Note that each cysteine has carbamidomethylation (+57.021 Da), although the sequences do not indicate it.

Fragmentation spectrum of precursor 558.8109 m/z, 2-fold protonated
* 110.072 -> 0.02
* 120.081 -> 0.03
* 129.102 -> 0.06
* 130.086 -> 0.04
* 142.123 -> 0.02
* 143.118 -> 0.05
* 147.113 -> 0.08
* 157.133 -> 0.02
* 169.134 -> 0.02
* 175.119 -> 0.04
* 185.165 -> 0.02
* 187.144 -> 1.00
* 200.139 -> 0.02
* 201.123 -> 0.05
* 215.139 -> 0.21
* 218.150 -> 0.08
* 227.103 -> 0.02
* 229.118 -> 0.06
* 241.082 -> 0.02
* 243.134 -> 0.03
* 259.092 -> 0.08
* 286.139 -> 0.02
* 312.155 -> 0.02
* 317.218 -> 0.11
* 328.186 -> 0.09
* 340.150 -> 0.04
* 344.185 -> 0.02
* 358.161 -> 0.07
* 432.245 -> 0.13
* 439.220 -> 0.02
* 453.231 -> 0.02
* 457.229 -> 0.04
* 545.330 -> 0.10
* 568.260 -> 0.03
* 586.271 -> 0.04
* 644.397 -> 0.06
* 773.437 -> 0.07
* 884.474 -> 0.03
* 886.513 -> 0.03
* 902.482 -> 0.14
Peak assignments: 147.113 = y1; 218.150 = y2; 317.218 = y3; 432.245 = y4; 545.330 = y5; 644.397 = y6; 773.437 = y7; 902.482 = y8; 215.139 = b2; 344.185 = b3; 129.102 = y1-H2O; 130.086 = y1-NH3; 200.139 = y2-H2O; 201.123 = y2-NH3; 884.474 = y8-H2O; 187.144 = a2; 229.118 = internal EV; 241.082 = internal EE-H2O; 243.134 = internal LE; 259.092 = internal EE; 286.139 = internal DVA; 328.186 = internal VID; 340.150 = internal EEV-H2O; 358.161 = internal EEV; 457.229 = internal EVID
Leading candidate: TLEEVIDVAK
Assignment confidence: 0.90
Runners-up: none
Elemental formula: C49H85N11O18; Calculated monoisotopic mass: 1115.6074 Da; Explained intensity: 86%; Backbone bonds with an ion: 8 of 9; Order not shown by the fragments: T1-L2

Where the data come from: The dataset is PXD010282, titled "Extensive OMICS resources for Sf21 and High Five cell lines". Species listed for the study: Spodoptera frugiperda and Trichoplusia ni. Sample conditions: strain: Sf21; material: cells; extract: tryptic peptides, high pH reversed-phase prefractionated; method: MaxQuant Andromeda peak list, HCD FTMS. Proteolysis was carried out with trypsin. Charge deconvolution was applied to those fragments whose charge was readable.